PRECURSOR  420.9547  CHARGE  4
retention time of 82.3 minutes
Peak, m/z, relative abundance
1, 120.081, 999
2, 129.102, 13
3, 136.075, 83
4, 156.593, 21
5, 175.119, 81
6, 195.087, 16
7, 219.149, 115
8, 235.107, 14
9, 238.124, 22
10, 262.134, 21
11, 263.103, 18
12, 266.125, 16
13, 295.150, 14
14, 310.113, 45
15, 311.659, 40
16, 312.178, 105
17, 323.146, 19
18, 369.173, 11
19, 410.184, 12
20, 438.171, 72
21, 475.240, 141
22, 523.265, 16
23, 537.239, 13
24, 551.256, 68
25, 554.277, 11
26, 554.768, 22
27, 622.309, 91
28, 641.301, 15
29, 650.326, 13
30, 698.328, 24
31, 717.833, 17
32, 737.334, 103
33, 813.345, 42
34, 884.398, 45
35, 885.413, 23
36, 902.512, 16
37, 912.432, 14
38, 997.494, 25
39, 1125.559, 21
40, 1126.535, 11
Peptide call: FVDGHQLFDFYHR
Conf.: very high
Calculated mass: 1679.7845 Da | Mass error: +3.1 ppm | Protein's organism: Homo sapiens
Identified fragments: imm. F = 120.081, y3 = 475.240, a2 = 219.149, y2 = 312.178, y5 = 737.334, y4 = 622.309, imm. Y = 136.075, y1 = 175.119, internal DGHQ = 438.171, internal DGH = 310.113, y6 = 884.398, y4++ = 311.659, y7 = 997.494, y8-NH3++ = 554.768, y3++ = 238.124, y2++ = 156.593, y8 = 1125.559, internal GHQ = 323.146, internal FD = 263.103, y11++ = 717.833, internal GH = 195.087, internal HQ = 266.125, internal FD-CO = 235.107, y2-NH3 = 295.150, y5++ = 369.173, y8-H2O++ = 554.277

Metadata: The sample was prepared from Homo sapiens. Recorded for this sample: material: L-PRF conditioned medium; extract: conditioned medium, 3 kDa ultrafiltration. The proteins were cleaved with trypsin. Instrument: LTQ Orbitrap Elite, HCD.